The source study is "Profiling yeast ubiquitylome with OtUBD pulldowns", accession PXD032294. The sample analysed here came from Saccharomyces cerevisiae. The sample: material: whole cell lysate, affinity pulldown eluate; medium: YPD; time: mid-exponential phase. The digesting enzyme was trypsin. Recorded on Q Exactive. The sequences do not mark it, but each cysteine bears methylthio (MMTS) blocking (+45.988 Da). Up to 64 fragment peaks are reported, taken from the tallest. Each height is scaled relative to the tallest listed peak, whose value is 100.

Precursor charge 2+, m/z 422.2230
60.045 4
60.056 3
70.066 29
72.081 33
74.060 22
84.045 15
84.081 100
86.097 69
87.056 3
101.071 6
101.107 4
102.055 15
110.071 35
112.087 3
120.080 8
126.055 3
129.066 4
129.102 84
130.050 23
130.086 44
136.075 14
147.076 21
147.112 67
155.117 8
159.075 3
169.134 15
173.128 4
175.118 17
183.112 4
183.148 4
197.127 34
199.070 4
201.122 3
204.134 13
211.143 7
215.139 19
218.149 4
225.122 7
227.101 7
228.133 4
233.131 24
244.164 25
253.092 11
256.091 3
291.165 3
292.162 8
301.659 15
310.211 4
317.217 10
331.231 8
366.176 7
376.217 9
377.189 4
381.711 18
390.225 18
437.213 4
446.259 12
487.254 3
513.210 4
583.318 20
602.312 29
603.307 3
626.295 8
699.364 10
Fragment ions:
ion	m/z
y1 +K	147.112
y2 +A	218.149
y3 +L	331.231
y4 +D	446.259
y5 +H	583.318
y5++	292.162
b4	513.210
b5 +L	626.295
y1-H2O	129.102
y1-NH3	130.086
y2-NH3	201.122
b2-CH4SO	197.127
a2	233.131
parent-CH4SO++	390.225
int. LHD	366.176
int. HDLA	437.213
imm. K-NH3	84.081
imm. L/I	86.097
imm. K	101.107
imm. H	110.071
Top hit: M(ox)LHDLAK
Certainty: 0.99
PTMs: oxidation on M1 | Theoretical neutral mass: 842.4320 Da | Precursor mass error: -0.7 ppm | Cleavages seen: 5 of 6 | Organism: Saccharomyces cerevisiae | Precursor neutral mass: 842.431 Da